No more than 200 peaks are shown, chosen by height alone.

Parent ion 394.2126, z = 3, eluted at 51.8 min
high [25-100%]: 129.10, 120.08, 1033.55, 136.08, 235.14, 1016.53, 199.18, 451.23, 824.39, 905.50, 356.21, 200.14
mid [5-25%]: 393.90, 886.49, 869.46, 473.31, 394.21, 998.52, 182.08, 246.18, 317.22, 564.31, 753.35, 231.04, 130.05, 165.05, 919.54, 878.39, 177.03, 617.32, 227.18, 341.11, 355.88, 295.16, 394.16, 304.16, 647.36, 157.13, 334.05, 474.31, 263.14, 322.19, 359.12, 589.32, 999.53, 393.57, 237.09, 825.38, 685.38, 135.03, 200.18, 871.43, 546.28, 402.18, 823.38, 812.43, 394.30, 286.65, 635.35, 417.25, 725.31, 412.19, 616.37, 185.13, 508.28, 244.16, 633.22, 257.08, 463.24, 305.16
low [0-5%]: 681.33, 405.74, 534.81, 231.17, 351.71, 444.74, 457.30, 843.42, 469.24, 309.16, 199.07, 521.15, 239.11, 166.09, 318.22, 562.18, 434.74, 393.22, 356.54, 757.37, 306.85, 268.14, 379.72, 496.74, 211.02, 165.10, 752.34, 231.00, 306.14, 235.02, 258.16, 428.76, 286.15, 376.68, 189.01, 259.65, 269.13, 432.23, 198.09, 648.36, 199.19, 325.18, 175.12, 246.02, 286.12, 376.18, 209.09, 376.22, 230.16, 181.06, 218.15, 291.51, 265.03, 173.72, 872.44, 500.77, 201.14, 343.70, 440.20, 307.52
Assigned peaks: 166.09 is y1 +F, 322.19 is y2 +R, 451.23 is y3 +E, 564.31 is y4 +I, 635.35 is y5 +A, 905.50 is y7 +RN, 1033.55 is y8 +Q, 432.23 is b3 +FQR, 546.28 is b4 +N, 617.32 is b5 +A, 309.16 is b5^2, 508.28 is b8^2 +IER, 444.74 is y7-17^2, 1016.53 is y8-17, 998.52 is b8-17, 589.32 is a5, 394.21 is p^3, 120.08 is F immonium
Hits:
1) FQRNAIERF - very high
Intensity explained: 28% | Bonds covered: 8 of 8 | Source protein: Cytoplasmic FMR1-interacting protein 1 (CYFIP1, Q7L576) | Observed mass: 1179.616 Da | Order taken from the database: none

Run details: Sample origin: Homo sapiens. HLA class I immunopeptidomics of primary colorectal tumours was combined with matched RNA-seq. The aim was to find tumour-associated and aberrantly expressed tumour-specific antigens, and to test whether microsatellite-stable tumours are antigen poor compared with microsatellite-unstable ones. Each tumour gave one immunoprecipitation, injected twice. Experimental condition: material: primary tumor tissue (colon); clinical group: colorectal adenocarcinoma; extract: HLA class I peptides (W6/32 immunoprecipitation). No protease was used to prepare these peptides. Tandem mass spectra were obtained on Orbitrap Ascend.